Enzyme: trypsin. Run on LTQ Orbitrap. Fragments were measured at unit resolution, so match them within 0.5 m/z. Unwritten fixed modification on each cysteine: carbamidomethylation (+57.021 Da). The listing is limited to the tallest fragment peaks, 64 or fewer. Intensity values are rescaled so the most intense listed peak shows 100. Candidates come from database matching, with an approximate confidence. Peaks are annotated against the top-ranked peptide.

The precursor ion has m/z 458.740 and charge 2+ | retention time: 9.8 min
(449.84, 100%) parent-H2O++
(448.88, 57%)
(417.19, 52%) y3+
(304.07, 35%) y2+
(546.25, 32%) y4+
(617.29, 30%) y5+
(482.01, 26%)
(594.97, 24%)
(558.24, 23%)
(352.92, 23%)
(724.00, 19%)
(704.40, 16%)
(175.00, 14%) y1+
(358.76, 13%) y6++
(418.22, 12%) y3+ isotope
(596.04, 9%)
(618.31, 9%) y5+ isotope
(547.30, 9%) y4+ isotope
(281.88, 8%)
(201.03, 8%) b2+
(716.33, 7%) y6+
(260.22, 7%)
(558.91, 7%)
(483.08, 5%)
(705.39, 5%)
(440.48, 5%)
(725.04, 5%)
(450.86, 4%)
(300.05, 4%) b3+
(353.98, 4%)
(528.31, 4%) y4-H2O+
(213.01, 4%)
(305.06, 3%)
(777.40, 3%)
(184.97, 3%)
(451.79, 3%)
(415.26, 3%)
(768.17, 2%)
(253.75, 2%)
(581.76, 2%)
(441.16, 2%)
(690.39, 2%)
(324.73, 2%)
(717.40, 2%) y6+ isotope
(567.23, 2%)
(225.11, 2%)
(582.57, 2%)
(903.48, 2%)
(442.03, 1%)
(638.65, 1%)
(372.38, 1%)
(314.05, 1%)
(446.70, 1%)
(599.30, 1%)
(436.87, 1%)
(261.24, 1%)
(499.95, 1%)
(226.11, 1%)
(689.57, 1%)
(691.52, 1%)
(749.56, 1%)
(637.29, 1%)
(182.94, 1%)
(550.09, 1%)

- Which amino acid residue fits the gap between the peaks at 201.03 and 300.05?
  A residue mass of 99.07, that of valine (V), matches the observed gap of 99.02.

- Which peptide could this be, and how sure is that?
  EAVAEIER
Confidence: secure, 99%

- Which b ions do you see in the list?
  b2 and b3.

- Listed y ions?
  y1, y2, y3, y4, y5 and y6.